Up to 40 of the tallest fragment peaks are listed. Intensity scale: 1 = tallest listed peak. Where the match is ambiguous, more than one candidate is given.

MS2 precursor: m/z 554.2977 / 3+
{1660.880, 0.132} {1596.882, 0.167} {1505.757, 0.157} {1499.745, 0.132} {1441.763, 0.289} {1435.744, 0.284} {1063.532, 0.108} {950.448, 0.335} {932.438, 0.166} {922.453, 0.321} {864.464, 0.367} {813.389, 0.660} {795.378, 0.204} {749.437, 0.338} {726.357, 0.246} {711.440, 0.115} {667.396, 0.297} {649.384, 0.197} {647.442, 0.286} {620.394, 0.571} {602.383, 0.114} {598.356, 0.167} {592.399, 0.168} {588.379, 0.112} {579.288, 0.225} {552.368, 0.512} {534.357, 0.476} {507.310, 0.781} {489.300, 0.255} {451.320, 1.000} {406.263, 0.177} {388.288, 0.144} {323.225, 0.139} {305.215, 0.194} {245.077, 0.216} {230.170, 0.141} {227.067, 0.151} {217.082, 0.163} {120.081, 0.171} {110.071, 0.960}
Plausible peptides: {"(tmtpro)-NC(cam)FSHLM(ox)K(tmtpro)": 0.99}
Modifications: a TMTpro tag on the N-terminus, carbamidomethylation on C2, oxidation on M7 and a TMTpro tag on K8 | Explained intensity: 50% | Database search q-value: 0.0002 | Precursor neutral mass: 1659.871 Da | Residues whose order the peaks leave open: N1-C2
Interpreted peaks: 110.071 = imm. H, 120.081 = imm. F, 305.215 = tag ion, 451.320 = y1, 534.357 = y2-CH4SO, 579.288 = b2, 598.356 = y2, 647.442 = y3-CH4SO, 711.440 = y3, 726.357 = b3, 795.378 = b4-H2O, 813.389 = b4, 922.453 = a5, 932.438 = b5-H2O, 950.448 = b5, 1063.532 = b6, 1660.880 = prec

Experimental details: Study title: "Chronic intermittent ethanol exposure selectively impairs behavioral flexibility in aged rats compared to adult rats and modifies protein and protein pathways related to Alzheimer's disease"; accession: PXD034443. The sample originates from Rattus norvegicus. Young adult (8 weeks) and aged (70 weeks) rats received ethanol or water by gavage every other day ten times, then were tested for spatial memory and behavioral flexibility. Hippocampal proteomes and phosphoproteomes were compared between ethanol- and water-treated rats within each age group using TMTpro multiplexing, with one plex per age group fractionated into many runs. The sample was digested using trypsin. MS/MS acquired on Q Exactive HF.